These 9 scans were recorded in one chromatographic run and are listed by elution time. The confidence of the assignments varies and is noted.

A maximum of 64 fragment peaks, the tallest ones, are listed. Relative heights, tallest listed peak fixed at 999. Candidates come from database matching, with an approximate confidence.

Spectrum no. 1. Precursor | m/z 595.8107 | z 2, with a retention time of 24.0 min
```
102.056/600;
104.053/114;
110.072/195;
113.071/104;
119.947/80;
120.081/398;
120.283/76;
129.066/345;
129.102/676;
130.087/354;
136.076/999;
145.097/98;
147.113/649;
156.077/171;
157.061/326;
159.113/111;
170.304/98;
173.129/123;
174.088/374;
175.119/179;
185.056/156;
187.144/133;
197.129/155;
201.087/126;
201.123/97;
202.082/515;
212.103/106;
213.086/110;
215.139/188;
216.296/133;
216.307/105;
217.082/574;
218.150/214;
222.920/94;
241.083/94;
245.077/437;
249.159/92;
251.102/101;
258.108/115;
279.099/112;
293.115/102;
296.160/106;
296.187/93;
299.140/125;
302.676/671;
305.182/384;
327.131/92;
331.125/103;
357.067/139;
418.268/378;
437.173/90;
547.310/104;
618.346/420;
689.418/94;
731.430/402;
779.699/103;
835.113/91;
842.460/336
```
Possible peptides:
  NSEQLAEISAK as its M+1 isotope (prob. 0.99)
Modified residues: none | Calculated mass: 1188.5986 Da | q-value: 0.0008 | Order taken from the database: N1-S2
Ion assignments: 147.113 (y1+), 218.150 (y2+), 305.182 (y3+), 418.268 (y4+), 547.310 (y5+), 618.346 (y6+), 731.430 (y7+), 202.082 (b2+), 331.125 (b3+), 129.102 (y1-H2O+), 130.087 (y1-NH3+), 201.123 (y2-NH3+), 842.460 (y8-NH3+), 185.056 (b2-NH3+), 174.088 (a2+), 102.056 (immonium E)

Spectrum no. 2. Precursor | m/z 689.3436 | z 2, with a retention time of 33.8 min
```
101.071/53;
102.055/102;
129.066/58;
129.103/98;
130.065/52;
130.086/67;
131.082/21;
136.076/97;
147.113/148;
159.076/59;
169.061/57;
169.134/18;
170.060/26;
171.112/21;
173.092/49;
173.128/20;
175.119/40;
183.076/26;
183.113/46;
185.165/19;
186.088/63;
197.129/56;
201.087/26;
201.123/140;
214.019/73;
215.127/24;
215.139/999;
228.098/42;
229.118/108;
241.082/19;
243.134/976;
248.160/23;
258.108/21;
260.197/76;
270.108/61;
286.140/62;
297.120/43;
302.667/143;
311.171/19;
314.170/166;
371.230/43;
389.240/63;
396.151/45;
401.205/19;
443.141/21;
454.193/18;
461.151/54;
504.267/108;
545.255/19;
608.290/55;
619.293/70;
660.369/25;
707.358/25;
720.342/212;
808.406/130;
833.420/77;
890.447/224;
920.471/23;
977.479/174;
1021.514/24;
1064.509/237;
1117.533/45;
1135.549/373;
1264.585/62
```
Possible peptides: not identified

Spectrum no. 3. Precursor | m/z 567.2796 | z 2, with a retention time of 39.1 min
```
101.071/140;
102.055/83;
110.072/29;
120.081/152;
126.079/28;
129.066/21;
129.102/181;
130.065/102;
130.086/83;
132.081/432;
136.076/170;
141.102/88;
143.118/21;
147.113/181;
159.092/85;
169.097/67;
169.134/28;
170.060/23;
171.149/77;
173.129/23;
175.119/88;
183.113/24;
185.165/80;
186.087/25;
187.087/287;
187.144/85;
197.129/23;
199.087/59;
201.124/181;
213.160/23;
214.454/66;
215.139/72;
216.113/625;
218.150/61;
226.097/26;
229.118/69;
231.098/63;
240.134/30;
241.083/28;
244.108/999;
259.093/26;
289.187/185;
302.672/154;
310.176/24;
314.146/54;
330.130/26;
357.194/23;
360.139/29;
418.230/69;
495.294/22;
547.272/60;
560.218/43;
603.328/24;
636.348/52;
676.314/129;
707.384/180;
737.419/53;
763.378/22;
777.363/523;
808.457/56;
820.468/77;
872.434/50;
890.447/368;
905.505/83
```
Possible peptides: not identified

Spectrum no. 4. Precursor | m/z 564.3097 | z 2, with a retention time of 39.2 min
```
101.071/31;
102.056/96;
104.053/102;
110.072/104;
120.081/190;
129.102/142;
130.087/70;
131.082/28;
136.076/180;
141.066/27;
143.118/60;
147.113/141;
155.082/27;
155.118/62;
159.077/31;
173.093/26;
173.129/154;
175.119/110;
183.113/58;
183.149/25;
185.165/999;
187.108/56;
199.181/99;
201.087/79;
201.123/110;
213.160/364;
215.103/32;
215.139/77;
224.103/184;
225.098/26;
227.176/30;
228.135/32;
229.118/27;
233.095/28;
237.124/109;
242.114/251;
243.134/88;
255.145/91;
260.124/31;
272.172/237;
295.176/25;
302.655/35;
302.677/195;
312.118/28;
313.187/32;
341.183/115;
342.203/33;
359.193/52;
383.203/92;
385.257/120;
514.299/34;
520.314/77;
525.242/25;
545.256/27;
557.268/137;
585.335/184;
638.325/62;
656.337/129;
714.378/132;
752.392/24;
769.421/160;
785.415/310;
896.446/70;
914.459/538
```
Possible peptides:
  VIEAEAELPR as its M+1 isotope (prob. 0.99)
Modified residues: none | Calculated mass: 1125.6030 Da | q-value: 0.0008 | Order taken from the database: V1-I2
Ion assignments: 175.119 (y1+), 272.172 (y2+), 385.257 (y3+), 514.299 (y4+), 585.335 (y5+), 714.378 (y6+), 785.415 (y7+), 914.459 (y8+), 213.160 (b2+), 342.203 (b3+), 255.145 (y2-NH3+), 896.446 (y8-H2O+), 185.165 (a2+), 173.093 (int EA-CO), 201.087 (int EA), 215.139 (int IE-CO), 243.134 (int IE), 102.056 (immonium E)

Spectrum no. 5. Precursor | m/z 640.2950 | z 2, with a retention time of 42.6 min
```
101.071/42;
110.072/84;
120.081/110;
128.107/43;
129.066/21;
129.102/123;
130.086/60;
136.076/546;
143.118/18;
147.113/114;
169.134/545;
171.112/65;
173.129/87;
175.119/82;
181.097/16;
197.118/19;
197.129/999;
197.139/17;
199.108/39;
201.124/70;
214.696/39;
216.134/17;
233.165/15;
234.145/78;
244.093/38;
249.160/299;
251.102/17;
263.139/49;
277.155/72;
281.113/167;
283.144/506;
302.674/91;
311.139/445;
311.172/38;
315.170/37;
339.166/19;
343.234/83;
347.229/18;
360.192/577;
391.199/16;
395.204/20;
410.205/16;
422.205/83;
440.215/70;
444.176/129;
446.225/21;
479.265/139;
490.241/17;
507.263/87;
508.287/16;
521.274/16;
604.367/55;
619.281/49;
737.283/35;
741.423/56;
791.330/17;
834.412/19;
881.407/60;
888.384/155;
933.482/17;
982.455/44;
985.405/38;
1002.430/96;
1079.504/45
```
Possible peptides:
  YINPGDEWER as its M+1 isotope (prob. 0.80)
Ion assignments: 175.119 (y1+), 490.241 (y3+), 619.281 (y4+), 791.330 (y6+), 888.384 (y7+), 1002.430 (y8+), 277.155 (b2+), 391.199 (b3+), 985.405 (y8-NH3+), 249.160 (a2+), 136.076 (immonium Y)

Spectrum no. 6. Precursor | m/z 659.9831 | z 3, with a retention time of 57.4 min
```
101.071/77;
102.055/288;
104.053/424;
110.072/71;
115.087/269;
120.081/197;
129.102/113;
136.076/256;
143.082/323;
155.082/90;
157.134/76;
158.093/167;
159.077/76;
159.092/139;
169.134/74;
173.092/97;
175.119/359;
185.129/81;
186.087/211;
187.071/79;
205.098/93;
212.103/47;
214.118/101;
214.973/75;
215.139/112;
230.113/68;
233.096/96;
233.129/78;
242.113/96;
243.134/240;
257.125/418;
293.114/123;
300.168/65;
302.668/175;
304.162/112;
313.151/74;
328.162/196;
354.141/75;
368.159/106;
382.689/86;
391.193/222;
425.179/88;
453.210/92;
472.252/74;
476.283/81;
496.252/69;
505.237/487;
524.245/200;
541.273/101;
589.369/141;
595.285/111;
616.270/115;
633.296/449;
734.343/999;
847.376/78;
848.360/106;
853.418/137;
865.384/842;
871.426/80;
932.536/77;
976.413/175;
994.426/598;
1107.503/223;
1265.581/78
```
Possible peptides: unknown

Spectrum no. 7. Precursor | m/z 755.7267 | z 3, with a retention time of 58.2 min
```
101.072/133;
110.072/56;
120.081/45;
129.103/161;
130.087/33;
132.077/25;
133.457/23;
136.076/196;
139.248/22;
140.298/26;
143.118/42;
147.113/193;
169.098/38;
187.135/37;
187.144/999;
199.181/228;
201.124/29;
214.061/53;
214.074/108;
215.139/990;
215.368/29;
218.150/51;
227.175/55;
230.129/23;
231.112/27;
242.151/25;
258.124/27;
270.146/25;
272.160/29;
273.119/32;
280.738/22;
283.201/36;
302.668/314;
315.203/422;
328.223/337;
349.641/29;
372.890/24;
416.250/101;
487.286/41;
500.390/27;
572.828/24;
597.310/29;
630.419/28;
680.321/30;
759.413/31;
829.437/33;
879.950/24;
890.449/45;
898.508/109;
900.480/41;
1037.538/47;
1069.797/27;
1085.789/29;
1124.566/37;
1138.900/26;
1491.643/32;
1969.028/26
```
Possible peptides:
  TLLIGSQYTYSHADAGVATPAK as its M+1 isotope (prob. 0.98)
Modified residues: none | Calculated mass: 2263.1485 Da | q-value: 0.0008 | Order taken from the database: T1-L2, I4-Y10, D14-V17
Ion assignments: 147.113 (y1+), 218.150 (y2+), 315.203 (y3+), 416.250 (y4+), 487.286 (y5+), 829.437 (y9+), 900.480 (y10+), 1037.538 (y11+), 1124.566 (y12+), 215.139 (b2+), 328.223 (b3+), 129.103 (y1-H2O+), 130.087 (y1-NH3+), 201.124 (y2-NH3+), 187.144 (a2+), 169.098 (int PA), 199.181 (int LL-CO), 227.175 (int LL), 270.146 (int ATP), 272.160 (int VAT), 273.119 (int GSQ), 101.072 (immonium Q), 110.072 (immonium H), 136.076 (immonium Y)

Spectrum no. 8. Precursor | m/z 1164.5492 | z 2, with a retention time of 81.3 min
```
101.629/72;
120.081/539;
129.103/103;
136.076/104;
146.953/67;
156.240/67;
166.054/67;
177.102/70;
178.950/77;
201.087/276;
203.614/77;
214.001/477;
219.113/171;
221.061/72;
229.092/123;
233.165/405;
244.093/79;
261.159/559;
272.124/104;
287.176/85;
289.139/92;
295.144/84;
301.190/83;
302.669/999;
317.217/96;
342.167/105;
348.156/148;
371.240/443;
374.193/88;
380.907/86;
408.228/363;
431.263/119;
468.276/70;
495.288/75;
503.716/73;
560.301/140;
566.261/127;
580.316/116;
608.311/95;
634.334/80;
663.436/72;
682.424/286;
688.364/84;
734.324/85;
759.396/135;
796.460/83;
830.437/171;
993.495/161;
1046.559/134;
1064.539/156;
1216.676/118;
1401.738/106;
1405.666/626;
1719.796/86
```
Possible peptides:
  LFFAEAENPDEAYAAQENGIK as its M+1 isotope (prob. 0.98)
Modified residues: none | Calculated mass: 2326.0754 Da | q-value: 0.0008 | Order taken from the database: L1-F2, A4-E5, A6-N8, P9-E11, G19-K21
Ion assignments: 317.217 (y3+), 431.263 (y4+), 560.301 (y5+), 688.364 (y6+), 759.396 (y7+), 830.437 (y8+), 993.495 (y9+), 1064.539 (y10+), 1405.666 (y13+), 1719.796 (y16+), 261.159 (b2+), 408.228 (b3+), 608.311 (b5+), 129.103 (y1-H2O+), 233.165 (a2+), 580.316 (a5+), 201.087 (int AE), 219.113 (int FA), 244.093 (int EN), 272.124 (int AEA), 295.144 (int FF), 348.156 (int FAE), 120.081 (immonium F), 136.076 (immonium Y)

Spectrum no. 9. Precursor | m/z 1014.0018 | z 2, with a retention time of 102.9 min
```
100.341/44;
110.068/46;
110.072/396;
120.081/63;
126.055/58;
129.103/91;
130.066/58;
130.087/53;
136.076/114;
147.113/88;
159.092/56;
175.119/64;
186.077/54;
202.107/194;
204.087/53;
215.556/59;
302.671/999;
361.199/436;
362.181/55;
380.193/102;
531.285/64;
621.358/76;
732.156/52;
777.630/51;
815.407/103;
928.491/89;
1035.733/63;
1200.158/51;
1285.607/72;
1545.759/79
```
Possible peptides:
  ELHTFLNNELPEIDWR as its M+1 isotope (prob. 0.70)
  ELHTFLNN[Deamidated]ELPEIDWR (prob. 0.15)
  ELHTFLN[Deamidated]NELPEIDWR (prob. 0.10)
The 1 Da shift has two readings: isotope or deamidation.
Ion assignments for the leading candidate: 175.119 (y1+), 361.199 (y2+), 815.407 (y6+), 928.491 (y7+), 1285.607 (y10+), 1545.759 (y12+), 380.193 (b3+), 362.181 (b3-H2O+), 110.072 (immonium H), 120.081 (immonium F), 159.092 (immonium W)

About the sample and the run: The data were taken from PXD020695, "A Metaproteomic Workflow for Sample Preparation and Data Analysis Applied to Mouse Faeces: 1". Methodological study of metaproteomics on mouse faeces, assessing sample preparation (with or without low speed centrifugation to remove debris) and data analysis strategies such as metagenome-derived versus single-organism databases and one- versus two-step searches. Metaproteome results are compared with metagenome taxonomy and function. The sample: organism: mouse gut metagenome; material: faeces. Protein cleavage by trypsin. The mass spectrometer used was Q Exactive HF, with HCD as the fragmentation method.